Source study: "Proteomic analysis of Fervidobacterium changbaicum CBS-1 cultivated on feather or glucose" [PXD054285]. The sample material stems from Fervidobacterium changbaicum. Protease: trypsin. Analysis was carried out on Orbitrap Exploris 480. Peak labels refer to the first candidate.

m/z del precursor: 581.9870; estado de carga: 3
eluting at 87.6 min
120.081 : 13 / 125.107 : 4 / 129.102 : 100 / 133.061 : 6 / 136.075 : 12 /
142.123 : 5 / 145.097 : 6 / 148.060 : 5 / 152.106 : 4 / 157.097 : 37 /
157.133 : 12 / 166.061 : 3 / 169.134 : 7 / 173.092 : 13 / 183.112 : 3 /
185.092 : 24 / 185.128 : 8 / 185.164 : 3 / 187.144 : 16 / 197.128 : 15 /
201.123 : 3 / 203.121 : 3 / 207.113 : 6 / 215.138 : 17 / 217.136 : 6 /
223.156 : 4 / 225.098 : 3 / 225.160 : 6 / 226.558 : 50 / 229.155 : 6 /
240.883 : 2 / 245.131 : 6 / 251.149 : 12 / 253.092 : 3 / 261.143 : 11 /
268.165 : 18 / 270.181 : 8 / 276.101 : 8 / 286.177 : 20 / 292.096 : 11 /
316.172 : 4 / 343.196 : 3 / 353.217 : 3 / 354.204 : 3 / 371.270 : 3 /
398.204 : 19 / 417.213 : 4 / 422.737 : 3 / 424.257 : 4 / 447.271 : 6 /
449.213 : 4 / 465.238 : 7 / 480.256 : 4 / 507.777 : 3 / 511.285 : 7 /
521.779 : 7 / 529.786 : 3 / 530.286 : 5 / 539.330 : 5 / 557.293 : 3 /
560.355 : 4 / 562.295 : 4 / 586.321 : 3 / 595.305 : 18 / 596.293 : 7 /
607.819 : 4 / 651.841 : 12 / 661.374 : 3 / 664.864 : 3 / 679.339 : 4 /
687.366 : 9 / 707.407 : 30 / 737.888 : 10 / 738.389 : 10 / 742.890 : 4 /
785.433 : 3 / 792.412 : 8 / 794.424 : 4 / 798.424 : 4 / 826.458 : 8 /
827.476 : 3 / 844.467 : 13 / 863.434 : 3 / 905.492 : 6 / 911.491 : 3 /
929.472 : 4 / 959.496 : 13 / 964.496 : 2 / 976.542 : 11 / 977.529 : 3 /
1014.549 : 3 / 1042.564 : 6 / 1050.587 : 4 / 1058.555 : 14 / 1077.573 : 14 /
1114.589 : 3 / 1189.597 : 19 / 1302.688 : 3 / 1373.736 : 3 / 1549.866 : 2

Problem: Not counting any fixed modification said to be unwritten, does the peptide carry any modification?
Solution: Modifications to report: none.

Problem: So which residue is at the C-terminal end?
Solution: That is glutamate (E).

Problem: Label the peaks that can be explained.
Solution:
- 129.10: a2+
- 157.10: b2+
- 707.41: y6+
- 286.18: internal-LTA
- 1189.60: y10+
- 398.20: y3+
- 595.31: y10++
- 268.17: internal-LTA-H2O
- 215.14: internal-LT
- 187.14: internal-LT-CO
- 197.13: internal-PV
- 1058.56: y9+
- 959.50: y8+
- 173.09: internal-TA
- 844.47: y7+
- 157.13: internal-AI-CO
- 251.15: internal-IH
- 651.84: y11++
- 261.14: y2+
- 738.39: y13++ isotope
- 737.89: y13++
- 687.37: y12++
- 270.18: b3+
- 185.13: internal-AI
- 826.46: y7-H2O+
- 169.13: internal-PV-CO
- 511.29: y4+
- 447.27: internal-HPVI
- 145.10: internal-TA-CO
- 217.14: internal-IM-CO
- 245.13: internal-IM
- 148.06: y1+
- 449.21: internal-VDHP
- 794.42: y14++
- 417.21: internal-TAIM
- 223.16: internal-IH-CO
- 560.36: internal-PVIHL
- 480.26: y8++
- 424.26: b5-H2O+
- 422.74: y7++
- 353.22: b4-H2O+
- 529.79: y9++
- 1302.69: y11+
- 253.09: internal-DH
- 354.20: y6++
- 785.43: y14-H2O++
- 225.10: internal-DH-CO
- 1373.74: y12+
- 664.86: b13-H2O++

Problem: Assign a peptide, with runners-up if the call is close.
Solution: GVLTAIMVDHPVIHLE
Probability: 99%

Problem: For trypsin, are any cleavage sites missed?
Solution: It has none.

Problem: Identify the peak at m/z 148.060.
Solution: For m/z 148.060, the assignment is y1+: the last residue (E), charge 1+.

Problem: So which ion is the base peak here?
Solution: The peak at m/z 129.102 is assigned to a2+, which represents the first 2 residues (GV), charge 1+, minus CO.